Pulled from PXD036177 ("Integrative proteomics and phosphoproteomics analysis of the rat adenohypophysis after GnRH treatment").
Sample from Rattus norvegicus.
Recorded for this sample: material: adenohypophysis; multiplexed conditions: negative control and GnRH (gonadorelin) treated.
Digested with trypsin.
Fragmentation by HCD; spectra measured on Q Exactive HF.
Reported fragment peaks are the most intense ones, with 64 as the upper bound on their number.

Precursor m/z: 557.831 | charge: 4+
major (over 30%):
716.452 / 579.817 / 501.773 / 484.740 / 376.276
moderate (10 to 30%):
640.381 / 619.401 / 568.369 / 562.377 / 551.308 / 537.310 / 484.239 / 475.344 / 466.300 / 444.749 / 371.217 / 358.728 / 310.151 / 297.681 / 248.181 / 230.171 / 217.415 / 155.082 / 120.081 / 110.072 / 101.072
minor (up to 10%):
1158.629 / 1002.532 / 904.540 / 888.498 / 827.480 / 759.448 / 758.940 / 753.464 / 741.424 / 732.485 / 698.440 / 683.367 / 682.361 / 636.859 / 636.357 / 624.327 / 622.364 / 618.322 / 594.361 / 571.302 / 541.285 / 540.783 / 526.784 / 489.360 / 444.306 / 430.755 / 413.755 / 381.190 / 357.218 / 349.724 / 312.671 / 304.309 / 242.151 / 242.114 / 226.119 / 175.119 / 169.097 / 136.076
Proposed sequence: (+229.16)-VHQFFNVGLIQPGSVK(+229.16), confident
Modified residues: a TMT 6/10/11-plex tag on the N-terminus and a TMT 6/10/11-plex tag on K16 | Formula: C99[13C]8H168N24[15N]2O25 | Calculated monoisotopic mass: 2227.2883 Da | Intensity explained: 68% | Bonds covered: 13 of 15 | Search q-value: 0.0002 | Protein's organism: Rattus norvegicus
Fragment matches: {"b8^2": 579.817, "y5": 716.452, "b6^2": 501.773, "y1": 376.276, "y4": 619.401, "imm Q": 101.072, "imm H": 110.072, "b7^2": 551.308, "y5^2": 358.728, "y3": 562.377, "y2": 475.344, "cleaved tag": 230.171, "int. PG": 155.082, "b4^2": 371.217, "b2": 466.300, "imm F": 120.081, "b3^2": 297.681, "b5^2": 444.749, "b3": 594.361, "b8-NH3^2": 571.302, "y5-H2O": 698.440, "y5-H2O^2": 349.724, "b9^2+i": 636.859, "b4": 741.424, "y6-NH3": 827.480, "b9^2": 636.357, "b5": 888.498, "b8": 1158.629, "int. IQ": 242.151, "y6-H2O^2": 413.755, "int. QP": 226.119, "int. PGS": 242.114, "b6": 1002.532}